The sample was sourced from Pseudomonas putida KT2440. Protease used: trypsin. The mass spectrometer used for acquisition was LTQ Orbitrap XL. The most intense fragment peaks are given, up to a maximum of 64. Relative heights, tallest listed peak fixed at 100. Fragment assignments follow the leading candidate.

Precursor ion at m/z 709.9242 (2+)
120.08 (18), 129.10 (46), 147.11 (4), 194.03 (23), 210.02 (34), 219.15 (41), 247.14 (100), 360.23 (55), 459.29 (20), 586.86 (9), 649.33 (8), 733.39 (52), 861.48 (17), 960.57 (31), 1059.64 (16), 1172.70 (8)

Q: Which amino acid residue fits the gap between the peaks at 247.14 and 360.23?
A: The peaks are 113.09 apart, matching leucine or isoleucine (L/I) with residue mass 113.08.

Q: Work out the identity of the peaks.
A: 247.14 is b2 | 360.23 is b3 | 733.39 is y7 | 129.10 is y1-18 | 219.15 is a2 | 459.29 is b4 | 120.08 is F immonium | 861.48 is y8 | 586.86 is y11^2 | 1172.70 is y11 | 147.11 is y1

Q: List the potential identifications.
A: VFIVVKPGMTVTK (99%)

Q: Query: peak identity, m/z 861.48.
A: m/z 861.48: y8, the last 8 residues (KPGMTVTK), charge 1+.